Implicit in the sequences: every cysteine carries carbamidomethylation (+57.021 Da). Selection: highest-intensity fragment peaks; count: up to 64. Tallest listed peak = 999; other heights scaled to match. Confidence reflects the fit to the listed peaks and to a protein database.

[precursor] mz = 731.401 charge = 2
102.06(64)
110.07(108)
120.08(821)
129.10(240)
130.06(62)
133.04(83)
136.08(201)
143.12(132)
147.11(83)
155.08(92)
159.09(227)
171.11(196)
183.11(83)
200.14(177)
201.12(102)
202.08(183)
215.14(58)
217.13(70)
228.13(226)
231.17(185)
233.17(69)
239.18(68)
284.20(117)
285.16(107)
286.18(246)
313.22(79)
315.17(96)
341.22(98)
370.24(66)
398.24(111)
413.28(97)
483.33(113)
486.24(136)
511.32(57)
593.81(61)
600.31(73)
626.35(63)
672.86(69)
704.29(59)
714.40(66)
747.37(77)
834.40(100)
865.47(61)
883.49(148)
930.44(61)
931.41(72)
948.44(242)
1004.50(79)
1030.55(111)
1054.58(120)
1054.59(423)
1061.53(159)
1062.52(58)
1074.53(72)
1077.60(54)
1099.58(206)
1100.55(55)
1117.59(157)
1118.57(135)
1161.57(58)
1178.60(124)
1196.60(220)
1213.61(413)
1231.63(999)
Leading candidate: LGIGGLDKEFSNIV (99%)
Modifications: none; Elemental formula: C66H108N16O21; Calculated mass: 1460.7875 Da; Explained intensity: 56%; Backbone bonds with an ion: 11 of 13; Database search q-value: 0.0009; Organism: Nematostella vectensis; Cleavage: one end was not made by the enzyme
Peak annotations:
102.06  imm E
120.08  imm F
143.12  a2
171.11  b2
200.14  internal-NI-CO
202.08  internal-SN
228.13  internal-NI
231.17  y2
284.20  b3
285.16  internal-GIGG
313.22  a4
315.17  internal-SNI
341.22  b4
370.24  a5
398.24  b5
483.33  a6
511.32  b6
626.35  b7
672.86  b13++
865.47  b9-H2O
883.49  b9
1030.55  b10
1099.58  b11-H2O
1100.55  b11-NH3
1117.59  b11
1161.57  y11-NH3
1178.60  y11
1213.61  b12-H2O
1231.63  b12

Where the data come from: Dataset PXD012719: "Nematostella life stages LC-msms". Sample: Nematostella vectensis. The enzyme used for digestion was trypsin. Which instrument? Q Exactive. Peaks come from MaxQuant's processed lists, in which most multiply charged fragments are given as 1+.